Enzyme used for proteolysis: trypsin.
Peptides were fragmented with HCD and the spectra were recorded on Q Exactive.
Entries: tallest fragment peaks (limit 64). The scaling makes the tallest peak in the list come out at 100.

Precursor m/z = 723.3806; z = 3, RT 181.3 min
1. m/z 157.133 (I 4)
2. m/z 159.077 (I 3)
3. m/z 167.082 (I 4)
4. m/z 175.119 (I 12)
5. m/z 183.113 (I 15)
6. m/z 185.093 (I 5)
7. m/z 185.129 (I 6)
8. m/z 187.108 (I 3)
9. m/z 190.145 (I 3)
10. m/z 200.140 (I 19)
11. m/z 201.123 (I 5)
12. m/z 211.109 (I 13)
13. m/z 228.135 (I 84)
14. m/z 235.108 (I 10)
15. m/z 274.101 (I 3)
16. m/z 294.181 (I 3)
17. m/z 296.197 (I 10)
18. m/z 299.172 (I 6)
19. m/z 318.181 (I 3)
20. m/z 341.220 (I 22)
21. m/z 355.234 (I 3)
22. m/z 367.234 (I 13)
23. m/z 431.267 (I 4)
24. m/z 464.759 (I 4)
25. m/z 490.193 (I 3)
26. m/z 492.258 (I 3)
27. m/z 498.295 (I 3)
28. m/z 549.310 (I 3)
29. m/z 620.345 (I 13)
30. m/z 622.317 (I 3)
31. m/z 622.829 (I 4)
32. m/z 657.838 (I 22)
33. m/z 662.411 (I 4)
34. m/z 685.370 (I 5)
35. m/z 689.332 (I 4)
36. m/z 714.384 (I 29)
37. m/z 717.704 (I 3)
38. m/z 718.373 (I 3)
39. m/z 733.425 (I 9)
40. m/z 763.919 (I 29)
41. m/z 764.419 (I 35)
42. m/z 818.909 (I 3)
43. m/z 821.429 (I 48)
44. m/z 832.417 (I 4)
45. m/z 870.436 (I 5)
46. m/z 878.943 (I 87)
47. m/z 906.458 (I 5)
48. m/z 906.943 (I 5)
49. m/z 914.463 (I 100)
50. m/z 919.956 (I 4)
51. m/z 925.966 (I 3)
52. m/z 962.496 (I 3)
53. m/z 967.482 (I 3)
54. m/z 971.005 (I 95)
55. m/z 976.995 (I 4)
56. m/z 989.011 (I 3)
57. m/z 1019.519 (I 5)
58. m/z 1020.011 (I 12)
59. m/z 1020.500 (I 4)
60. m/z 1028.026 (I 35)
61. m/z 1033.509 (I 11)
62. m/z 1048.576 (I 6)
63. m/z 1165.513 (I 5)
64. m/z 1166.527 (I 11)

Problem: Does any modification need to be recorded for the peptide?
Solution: Nope.

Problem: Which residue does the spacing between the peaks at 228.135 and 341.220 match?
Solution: For a gap of 113.085, the match is leucine or isoleucine (L/I), with residue mass 113.084.

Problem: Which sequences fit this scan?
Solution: INLADDVLAWEHERFAIR (prob. 99%)

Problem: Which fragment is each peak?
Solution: {"y15^2+": 914.463, "y16^2+": 971.005, "y14^2+": 878.943, "b2": 228.135, "y13^2+": 821.429, "y17^2+": 1028.026, "y12^2+ isotope": 764.419, "y11^2+": 714.384, "y12^2+": 763.919, "y10^2+": 657.838, "b3": 341.220, "a2": 200.140, "b2-17": 211.109, "y1": 175.119, "int LA": 185.129, "int NLA": 299.172, "y17-17^2+": 1019.519, "y14-17^2+": 870.436, "y7^2+": 464.759, "y5": 662.411, "int LA-28": 157.133, "y16-17^2+": 962.496, "precursor-17^3+": 717.704, "y9^2+": 622.317}